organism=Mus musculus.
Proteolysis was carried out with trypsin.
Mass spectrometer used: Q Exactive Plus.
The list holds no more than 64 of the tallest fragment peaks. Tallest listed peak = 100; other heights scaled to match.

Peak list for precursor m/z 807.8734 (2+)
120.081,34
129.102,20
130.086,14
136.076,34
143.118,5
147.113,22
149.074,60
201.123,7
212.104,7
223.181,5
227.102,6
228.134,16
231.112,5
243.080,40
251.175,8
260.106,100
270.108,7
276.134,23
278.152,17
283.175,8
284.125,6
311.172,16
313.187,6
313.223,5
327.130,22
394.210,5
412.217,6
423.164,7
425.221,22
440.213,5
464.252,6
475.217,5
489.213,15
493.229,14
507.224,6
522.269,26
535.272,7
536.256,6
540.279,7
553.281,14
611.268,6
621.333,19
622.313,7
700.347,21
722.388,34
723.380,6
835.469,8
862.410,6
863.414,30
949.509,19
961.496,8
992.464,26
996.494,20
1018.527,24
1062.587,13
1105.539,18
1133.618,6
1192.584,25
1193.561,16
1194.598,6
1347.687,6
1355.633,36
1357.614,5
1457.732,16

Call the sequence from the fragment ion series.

A precursor at m/z 807.8734 with charge 2+ means a neutral mass of 1613.732 Da.

The y ions, taken from the C-terminus, build up from water plus a proton (19.018):
y1 147.113: +128.095 = K
y2 278.152: +131.039 = M
y3 425.221: +147.069 = F
y4 553.281: +128.060 = Q
y5 700.347: +147.066 = F
y6 863.414: +163.067 = Y
y7 992.464: +129.050 = E
y8 1105.539: +113.075 = L/I
y9 1192.584: +87.045 = S
y10 1355.633: +163.049 = Y
Delta mass, final y ion to intact peptide (MH+): 259.11 = maybe C(+57.02) + V, or M + Q; order not shown

b series, read from the N-terminus, starting from a proton (1.007):
b2 260.106: +259.099 = maybe C(+57.02) + V, or M + Q; order not shown
b3 423.164: +163.058 = Y

Partial sequence: [259.099]YSLEYFQFMK. Mass does not tell L from I, so L stands for either.

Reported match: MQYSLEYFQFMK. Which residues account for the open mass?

The gap of 259.099 is MQ, calculated 259.099.
Peptide mass: 1613.726 Da (calculated).

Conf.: 99%
Fragment assignments:
y1: 147.113
y2: 278.152
y3: 425.221
y4: 553.281
y5: 700.347
y6: 863.414
y7: 992.464
y8: 1105.539
y9: 1192.584
y10: 1355.633
b2: 260.106
b3: 423.164
y1-H2O: 129.102
y1-NH3: 130.086
y4-H2O: 535.272
y4-NH3: 536.256
b2-NH3: 243.080
int SL: 201.123
int FQ: 276.134
int YSLE: 493.229
F immonium: 120.081
Y immonium: 136.076